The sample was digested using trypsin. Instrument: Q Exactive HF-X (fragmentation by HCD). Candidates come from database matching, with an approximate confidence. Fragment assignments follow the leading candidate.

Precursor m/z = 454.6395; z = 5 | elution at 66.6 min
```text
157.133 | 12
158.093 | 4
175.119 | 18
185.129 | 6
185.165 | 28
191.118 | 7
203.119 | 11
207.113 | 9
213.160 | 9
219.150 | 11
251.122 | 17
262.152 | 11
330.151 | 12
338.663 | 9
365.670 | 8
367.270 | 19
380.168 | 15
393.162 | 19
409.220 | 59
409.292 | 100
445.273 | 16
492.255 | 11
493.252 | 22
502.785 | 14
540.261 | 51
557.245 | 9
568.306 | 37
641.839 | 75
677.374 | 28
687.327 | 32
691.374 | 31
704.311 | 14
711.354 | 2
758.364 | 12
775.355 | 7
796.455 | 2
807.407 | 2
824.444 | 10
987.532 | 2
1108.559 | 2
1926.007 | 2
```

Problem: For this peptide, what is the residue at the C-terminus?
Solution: That is arginine (R).

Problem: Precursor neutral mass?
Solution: 2268.161 Da, the result of (m/z minus 1.00728) times 5.

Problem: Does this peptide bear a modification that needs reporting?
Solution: No, there is none to report.

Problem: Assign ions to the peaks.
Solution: 158.093 [y1-NH3], 175.119 [y1], 445.273 [y7++], 492.255 [y4], 502.785 [y8++], 557.245 [b5], 568.306 [y9++], 641.839 [y10++], 691.374 [y11++], 704.311 [b6], 775.355 [b7], 987.532 [y16++]

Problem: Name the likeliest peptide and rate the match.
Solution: GTHFNFAIVFMDLKRPGYR
Match probability: 99%

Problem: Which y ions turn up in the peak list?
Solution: y1, y4, y7, y8, y9, y10, y11 and y16.